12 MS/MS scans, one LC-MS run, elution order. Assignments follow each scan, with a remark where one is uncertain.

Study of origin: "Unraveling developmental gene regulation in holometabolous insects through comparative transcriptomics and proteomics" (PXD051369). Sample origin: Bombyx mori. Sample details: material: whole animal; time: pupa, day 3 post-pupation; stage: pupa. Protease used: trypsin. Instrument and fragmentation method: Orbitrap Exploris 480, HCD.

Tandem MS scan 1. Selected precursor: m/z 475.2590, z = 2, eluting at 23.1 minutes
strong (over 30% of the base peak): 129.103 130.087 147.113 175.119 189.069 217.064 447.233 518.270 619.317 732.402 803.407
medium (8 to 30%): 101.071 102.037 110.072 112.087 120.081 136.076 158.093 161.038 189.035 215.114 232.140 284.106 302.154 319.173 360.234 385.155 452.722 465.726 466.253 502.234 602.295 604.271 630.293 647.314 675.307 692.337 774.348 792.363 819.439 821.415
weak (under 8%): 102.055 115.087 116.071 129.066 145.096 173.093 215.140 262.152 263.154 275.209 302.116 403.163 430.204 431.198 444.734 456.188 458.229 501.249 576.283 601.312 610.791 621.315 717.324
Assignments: 147.113 [y1 +K], 275.209 [y2 +K], 604.271 [b4], 675.307 [b5 +A], 803.407 [b6 +K], 129.103 [y1-H2O], 130.087 [y1-NH3], 447.233 [a3], 576.283 [a4], 647.314 [a5], 466.253 [p-H2O^2+], 458.229 [internal EEAK], 102.055 [immonium E], 112.087 [immonium R-NH3], 120.081 [immonium F]
Rank 1: (ac)-RFEEAKK
Assignment confidence: tentative

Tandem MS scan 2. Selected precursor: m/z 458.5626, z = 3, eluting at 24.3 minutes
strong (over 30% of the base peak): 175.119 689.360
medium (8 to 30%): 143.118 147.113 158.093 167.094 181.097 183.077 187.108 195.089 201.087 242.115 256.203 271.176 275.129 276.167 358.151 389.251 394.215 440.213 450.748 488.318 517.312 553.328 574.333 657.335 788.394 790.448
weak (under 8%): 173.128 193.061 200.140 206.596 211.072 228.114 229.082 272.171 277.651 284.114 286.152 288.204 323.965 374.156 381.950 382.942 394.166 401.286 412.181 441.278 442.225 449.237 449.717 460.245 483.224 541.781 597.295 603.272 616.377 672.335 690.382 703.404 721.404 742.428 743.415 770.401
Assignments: 175.119 [y1 +R], 288.204 [y2 +I], 553.328 [y4 +HQ], 690.382 [y5 +H], 460.245 [y7^2+ +TQ], 541.781 [y8^2+ +Y], 158.093 [y1-NH3], 271.176 [y2-NH3], 597.295 [y9-NH3^2+]
Rank 1: YQYTQHHQIR
Assignment confidence: confident
Calculated monoisotopic mass: 1372.6636 Da
Error: +1.7 ppm
Bond coverage: 6 of 9
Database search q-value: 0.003
Specificity: one end was not made by the enzyme
Residues the ladder does not order: Y1-Q2, T4-Q5, H7-Q8

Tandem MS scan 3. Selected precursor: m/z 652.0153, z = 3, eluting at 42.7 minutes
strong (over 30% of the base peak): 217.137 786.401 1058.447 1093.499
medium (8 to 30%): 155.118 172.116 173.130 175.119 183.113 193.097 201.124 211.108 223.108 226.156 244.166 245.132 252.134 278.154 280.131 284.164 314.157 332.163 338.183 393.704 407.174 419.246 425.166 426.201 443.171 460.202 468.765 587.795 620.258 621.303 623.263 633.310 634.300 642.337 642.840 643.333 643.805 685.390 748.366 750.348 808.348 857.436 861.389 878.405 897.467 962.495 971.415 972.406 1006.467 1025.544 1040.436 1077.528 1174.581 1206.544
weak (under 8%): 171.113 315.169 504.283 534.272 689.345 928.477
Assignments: 689.345 [y7], 786.401 [y8 +P], 393.704 [y8^2+], 857.436 [y9 +A], 928.477 [y10 +A], 226.156 [b2 +KP], 685.390 [b7], 284.164 [b6-NH3^2+], 468.765 [b10-H2O^2+], 504.283 [b11-H2O^2+]
Rank 1: KPSVTATPATAAAPSGPTAEK picked at isotope +1
Assignment confidence: fairly confident
Calculated monoisotopic mass: 1952.0215 Da
Bond coverage: 6 of 20
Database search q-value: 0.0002
Residues the ladder does not order: K1-P2, S3-T7, P8-A11, S15-K21

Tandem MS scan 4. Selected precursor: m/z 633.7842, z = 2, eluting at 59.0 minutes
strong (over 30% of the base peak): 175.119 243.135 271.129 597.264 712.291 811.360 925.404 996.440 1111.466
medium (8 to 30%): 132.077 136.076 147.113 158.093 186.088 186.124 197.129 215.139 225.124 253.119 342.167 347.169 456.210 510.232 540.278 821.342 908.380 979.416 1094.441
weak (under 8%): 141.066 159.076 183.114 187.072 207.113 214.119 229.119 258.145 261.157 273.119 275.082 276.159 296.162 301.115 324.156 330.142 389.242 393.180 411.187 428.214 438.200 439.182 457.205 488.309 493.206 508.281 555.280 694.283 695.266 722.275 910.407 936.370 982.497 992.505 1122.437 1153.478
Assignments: 175.119 [y1 +R], 347.169 [y3 +GD], 510.232 [y4 +Y], 597.264 [y5 +S], 712.291 [y6 +D], 811.360 [y7 +V], 925.404 [y8 +N], 996.440 [y9 +A], 1111.466 [y10 +D], 271.129 [b2 +(ac)-LD], 342.167 [b3 +A], 456.210 [b4 +N], 555.280 [b5 +V], 158.093 [y1-NH3], 273.119 [y2-NH3], 330.142 [y3-NH3], 493.206 [y4-NH3], 694.283 [y6-H2O], 695.266 [y6-NH3], 908.380 [y8-NH3], 979.416 [y9-NH3], 1094.441 [y10-NH3], 253.119 [b2-H2O], 324.156 [b3-H2O], 438.200 [b4-H2O], 439.182 [b4-NH3], 243.135 [a2], 428.214 [a4], 159.076 [internal DA-CO], 186.088 [internal AN], 186.124 [internal NV-CO], 187.072 [internal DA], 214.119 [internal NV], 301.115 [internal DAN], 136.076 [immonium Y]
Rank 1: (ac)-LDANVDSYGDR
Assignment confidence: leaning

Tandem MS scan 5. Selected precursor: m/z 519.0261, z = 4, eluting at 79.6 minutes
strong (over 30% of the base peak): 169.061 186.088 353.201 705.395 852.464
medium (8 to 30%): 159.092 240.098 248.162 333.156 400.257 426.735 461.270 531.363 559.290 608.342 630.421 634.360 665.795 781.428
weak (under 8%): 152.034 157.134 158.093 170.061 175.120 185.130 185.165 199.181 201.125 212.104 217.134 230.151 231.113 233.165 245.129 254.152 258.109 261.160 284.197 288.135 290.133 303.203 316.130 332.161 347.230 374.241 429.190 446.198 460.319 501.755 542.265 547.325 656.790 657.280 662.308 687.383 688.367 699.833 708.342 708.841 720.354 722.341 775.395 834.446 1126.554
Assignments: 248.162 [y2 +TK], 347.230 [y3 +V], 460.319 [y4 +L], 630.421 [y6 +VA], 665.795 [b12^2+], 722.341 [b13^2+ +L], 230.151 [y2-H2O], 656.790 [b12-H2O^2+], 657.280 [b12-NH3^2+], 290.133 [a2], 159.092 [immonium W]
Rank 1: WMKDEGRPAN(deam)GSLVALVTK
Assignment confidence: leaning

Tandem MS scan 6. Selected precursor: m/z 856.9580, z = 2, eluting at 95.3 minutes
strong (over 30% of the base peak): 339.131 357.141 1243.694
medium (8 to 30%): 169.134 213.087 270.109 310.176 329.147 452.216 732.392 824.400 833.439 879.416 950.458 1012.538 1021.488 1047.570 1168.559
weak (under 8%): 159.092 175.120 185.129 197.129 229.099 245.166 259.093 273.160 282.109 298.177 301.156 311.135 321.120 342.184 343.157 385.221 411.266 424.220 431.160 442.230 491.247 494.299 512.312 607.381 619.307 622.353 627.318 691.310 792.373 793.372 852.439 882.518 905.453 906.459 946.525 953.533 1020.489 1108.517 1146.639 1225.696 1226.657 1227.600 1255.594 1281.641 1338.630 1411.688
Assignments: 491.247 [y5], 619.307 [y6 +Q], 732.392 [y7 +L], 833.439 [y8 +T], 946.525 [y9 +I], 1047.570 [y10 +T], 1146.639 [y11 +V], 1243.694 [y12 +P], 622.353 [y12^2+], 213.087 [b2 +(+26)-EG], 270.109 [b3 +G], 357.141 [b4 +S], 1226.657 [y12-NH3], 339.131 [b4-H2O], 452.216 [b5-H2O], 329.147 [a4], 169.134 [internal PV-CO], 197.129 [internal PV], 298.177 [internal SIP], 442.230 [internal LQEA], 512.312 [internal PVTIT]
Rank 1: (+26)-EGGSIPVTITLQEASGK
Assignment confidence: fairly confident
Calculated monoisotopic mass: 1711.8992 Da
Error: +1.3 ppm
Bond coverage: 11 of 16
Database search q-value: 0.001
Residues the ladder does not order: E1-G2, E13-K17

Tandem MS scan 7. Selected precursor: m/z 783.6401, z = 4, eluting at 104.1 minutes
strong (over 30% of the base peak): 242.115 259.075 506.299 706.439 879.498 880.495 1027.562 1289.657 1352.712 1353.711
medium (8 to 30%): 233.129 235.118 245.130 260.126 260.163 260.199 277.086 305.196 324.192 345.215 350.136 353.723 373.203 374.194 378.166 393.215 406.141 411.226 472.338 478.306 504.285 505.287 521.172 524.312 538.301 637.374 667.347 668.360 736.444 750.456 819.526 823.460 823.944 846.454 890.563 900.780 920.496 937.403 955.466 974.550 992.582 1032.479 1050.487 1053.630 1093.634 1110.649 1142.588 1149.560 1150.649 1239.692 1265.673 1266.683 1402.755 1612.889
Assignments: 846.454 [y7], 974.550 [y8 +K], 920.496 [y17^2+], 900.780 [y24^3+]
Rank 1: LGPYGFMC(cam)LDHPEVAGNQGLKDQLMALR picked at isotope +1
Assignment confidence: tentative

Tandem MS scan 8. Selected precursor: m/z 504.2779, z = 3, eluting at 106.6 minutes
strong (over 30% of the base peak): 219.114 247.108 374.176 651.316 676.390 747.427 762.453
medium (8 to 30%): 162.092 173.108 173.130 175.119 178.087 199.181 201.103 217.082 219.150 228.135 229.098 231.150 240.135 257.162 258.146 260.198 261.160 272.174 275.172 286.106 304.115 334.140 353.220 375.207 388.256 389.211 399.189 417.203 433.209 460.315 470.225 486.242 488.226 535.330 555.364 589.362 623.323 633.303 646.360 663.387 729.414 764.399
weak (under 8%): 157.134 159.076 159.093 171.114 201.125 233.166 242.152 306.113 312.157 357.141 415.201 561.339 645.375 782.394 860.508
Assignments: 260.198 [y2 +IK], 460.315 [y4 +SL], 589.362 [y5 +E], 676.390 [y6 +S], 747.427 [y7 +A], 860.508 [y8 +L], 171.114 [b1 +(ac)-K], 433.209 [b3 +FD], 651.316 [b5 +AF], 764.399 [b6 +L], 729.414 [y7-H2O], 415.201 [b3-H2O], 633.303 [b5-H2O], 623.323 [a5], 286.106 [internal SES-H2O], 304.115 [internal SES], 334.140 [internal FDA], 417.203 [internal SESL]
Rank 1: (ac)-KFDAFLASESLIK
Assignment confidence: fairly confident
Calculated monoisotopic mass: 1509.8079 Da
Error: +2.6 ppm
Bond coverage: 8 of 12
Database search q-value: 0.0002
Residues the ladder does not order: F2-D3, A4-F5, S10-L11, I12-K13

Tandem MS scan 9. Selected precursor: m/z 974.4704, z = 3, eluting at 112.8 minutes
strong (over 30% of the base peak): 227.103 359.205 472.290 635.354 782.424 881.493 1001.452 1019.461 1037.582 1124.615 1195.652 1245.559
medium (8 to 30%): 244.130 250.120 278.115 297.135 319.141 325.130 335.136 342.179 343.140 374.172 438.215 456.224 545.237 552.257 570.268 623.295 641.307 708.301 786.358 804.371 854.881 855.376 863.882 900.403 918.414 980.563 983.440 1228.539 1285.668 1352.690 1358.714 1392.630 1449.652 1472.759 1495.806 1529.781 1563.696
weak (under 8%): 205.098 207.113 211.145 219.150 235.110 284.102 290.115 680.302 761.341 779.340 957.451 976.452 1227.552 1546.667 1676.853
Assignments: 359.205 [y3 +PSR], 472.290 [y4 +L], 635.354 [y5 +Y], 782.424 [y6 +F], 881.493 [y7 +V], 980.563 [y8 +V], 1037.582 [y9 +G], 1124.615 [y10 +S], 1195.652 [y11 +A], 1358.714 [y12 +Y], 1472.759 [y13 +N], 1529.781 [y14 +G], 1676.853 [y15 +F], 343.140 [b2 +(ac)-YH], 456.224 [b3 +L], 570.268 [b4 +N], 641.307 [b5 +A], 804.371 [b6 +Y], 918.414 [b7 +N], 1019.461 [b8 +T], 1245.559 [b10 +PE], 1392.630 [b11 +F], 1449.652 [b12 +G], 1563.696 [b13 +N], 863.882 [b14^2+ +Y], 342.179 [y3-NH3], 325.130 [b2-H2O], 438.215 [b3-H2O], 552.257 [b4-H2O], 623.295 [b5-H2O], 786.358 [b6-H2O], 900.403 [b7-H2O], 1001.452 [b8-H2O], 1227.552 [b10-H2O], 1228.539 [b10-NH3], 1546.667 [b13-NH3], 854.881 [b14-H2O^2+], 855.376 [b14-NH3^2+], 205.098 [internal FG], 207.113 [internal AY-CO], 211.145 [internal LP], 227.103 [internal PE], 235.110 [internal AY], 244.130 [internal SGV], 250.120 [internal YN-CO], 278.115 [internal YN], 319.141 [internal FGN], 335.136 [internal GNY], 374.172 [internal PEF], 545.237 [internal PEFGN], 708.301 [internal PEFGNY]
Rank 1: (ac)-YHLNAYNTPEFGNYASGVVFYLPSR
Assignment confidence: fairly confident
Calculated monoisotopic mass: 2920.3820 Da
Error: +2.5 ppm
Bond coverage: 20 of 24
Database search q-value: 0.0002
Residues the ladder does not order: Y1-H2, P9-E10, P23-R25

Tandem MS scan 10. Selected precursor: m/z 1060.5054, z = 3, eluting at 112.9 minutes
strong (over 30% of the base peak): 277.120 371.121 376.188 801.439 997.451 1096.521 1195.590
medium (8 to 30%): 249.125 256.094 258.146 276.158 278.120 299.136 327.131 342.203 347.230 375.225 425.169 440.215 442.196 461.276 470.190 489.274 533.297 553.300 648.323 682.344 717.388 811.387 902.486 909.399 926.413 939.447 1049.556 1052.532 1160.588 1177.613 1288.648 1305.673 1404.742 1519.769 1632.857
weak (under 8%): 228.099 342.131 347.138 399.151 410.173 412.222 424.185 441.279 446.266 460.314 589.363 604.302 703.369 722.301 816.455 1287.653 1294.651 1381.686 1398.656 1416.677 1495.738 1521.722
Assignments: 276.158 [y2 +EK], 375.225 [y3 +V], 446.266 [y4 +A], 533.297 [y5 +S], 648.323 [y6 +D], 811.387 [y7 +Y], 926.413 [y8 +D], 997.451 [y9 +A], 1096.521 [y10 +V], 1195.590 [y11 +V], 1294.651 [y12 +V], 1381.686 [y13 +S], 1495.738 [y14 +N], 371.121 [b4], 470.190 [b5 +V], 909.399 [b9], 1521.722 [b14], 258.146 [y2-H2O], 682.344 [y13-H2O^2+], 256.094 [b3-H2O], 442.196 [a5], 327.131 [internal PND], 342.203 [internal DIL], 399.151 [internal DSD(-h2o)V], 440.215 [internal PNDI], 553.300 [internal PNDIL]
Rank 1: ADSD(-h2o)VPNDILEEQLYNSVVVADYDSAVEK
Assignment confidence: doubtful
Lower-ranked matches: AD(-h2o)SDVPNDILEEQLYNSVVVADYDSAVEK - doubtful; ADS(-h2o)DVPNDILEEQLYNSVVVADYDSAVEK - doubtful
The fragments leave the site open.

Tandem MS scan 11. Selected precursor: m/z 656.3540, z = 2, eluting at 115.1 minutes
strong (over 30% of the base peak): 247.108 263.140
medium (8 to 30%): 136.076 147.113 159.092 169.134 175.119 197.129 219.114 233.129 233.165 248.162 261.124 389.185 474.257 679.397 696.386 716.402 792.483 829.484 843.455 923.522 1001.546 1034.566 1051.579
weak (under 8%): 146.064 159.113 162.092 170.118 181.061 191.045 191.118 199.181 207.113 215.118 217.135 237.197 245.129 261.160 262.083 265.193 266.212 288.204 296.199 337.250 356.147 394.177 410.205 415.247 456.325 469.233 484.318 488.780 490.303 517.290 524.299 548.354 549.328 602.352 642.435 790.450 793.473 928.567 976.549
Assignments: 175.119 [y1 +R], 288.204 [y2 +I], 548.354 [y4 +FL], 679.397 [y5 +M], 792.483 [y6 +L], 923.522 [y7 +M], 1051.579 [y8 +Q], 261.124 [b2 +(ac)-AF], 389.185 [b3 +Q], 233.129 [a2]
Rank 1: (ac)-AFQMLMFLIR
Assignment confidence: leaning

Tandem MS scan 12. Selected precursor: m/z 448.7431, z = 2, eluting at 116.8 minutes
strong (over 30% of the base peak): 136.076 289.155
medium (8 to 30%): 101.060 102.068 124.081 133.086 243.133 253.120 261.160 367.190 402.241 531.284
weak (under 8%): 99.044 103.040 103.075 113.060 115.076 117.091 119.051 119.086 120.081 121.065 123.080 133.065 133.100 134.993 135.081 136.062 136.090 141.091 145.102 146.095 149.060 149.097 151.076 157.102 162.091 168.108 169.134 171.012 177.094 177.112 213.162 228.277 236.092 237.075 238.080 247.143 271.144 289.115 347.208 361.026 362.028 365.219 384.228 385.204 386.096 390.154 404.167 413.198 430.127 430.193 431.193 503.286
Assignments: 253.120 [y2 +YA], 289.155 [b2 +(ac)-FV], 402.241 [b3 +I], 531.284 [b4 +E], 271.144 [b2-H2O], 384.228 [b3-H2O], 162.091 [a1], 261.160 [a2], 503.286 [a4], 213.162 [internal VI], 243.133 [internal IE], 120.081 [immonium F], 136.076 [immonium Y]
Rank 1: (ac)-FVIEIYA
Assignment confidence: fairly confident
Calculated monoisotopic mass: 895.4691 Da
Error: +2.8 ppm
Bond coverage: 4 of 6
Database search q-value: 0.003
Residues the ladder does not order: F1-V2, Y6-A7